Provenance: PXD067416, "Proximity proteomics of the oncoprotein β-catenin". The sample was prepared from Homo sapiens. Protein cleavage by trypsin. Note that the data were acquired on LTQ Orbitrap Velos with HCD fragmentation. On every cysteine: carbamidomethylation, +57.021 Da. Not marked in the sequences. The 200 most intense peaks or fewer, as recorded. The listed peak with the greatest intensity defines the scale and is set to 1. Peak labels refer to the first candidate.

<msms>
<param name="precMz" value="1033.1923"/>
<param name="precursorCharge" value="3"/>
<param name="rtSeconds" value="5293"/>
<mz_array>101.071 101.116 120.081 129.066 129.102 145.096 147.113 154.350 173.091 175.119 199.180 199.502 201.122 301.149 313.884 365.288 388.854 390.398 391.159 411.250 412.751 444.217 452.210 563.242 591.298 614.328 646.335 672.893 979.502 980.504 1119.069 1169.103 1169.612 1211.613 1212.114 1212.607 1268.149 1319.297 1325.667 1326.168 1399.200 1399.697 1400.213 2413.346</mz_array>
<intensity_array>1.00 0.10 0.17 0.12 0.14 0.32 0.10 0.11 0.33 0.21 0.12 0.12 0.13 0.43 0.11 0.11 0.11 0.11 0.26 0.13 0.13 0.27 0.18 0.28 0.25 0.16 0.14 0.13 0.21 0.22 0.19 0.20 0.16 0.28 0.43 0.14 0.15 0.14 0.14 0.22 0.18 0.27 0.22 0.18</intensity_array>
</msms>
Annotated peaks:
Q immonium 101.071
F immonium 120.081
a2 145.096
b2 173.091
y1 175.119
b3 301.149
int. QFD 391.159
b5 563.242
y4 591.298
y22++ 1211.613
y22++ isotope 1212.114
y22++ 2nd isotope 1212.607
y23++ 1268.149
y24++ 1325.667
y24++ isotope 1326.168
y25++ 1399.200
y25++ isotope 1399.697
Peptide: TAQFDISVASEIMAVLALTTSLEDMRER [90%]
Precursor mass error: +2.6 ppm | Matched intensity: 56% | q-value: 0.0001 | Protein: C-1-tetrahydrofolate synthase, cytoplasmic (MTHFD1, P11586) | Residues: 558-585 | Organism: Homo sapiens | Observed mass: 3096.555 Da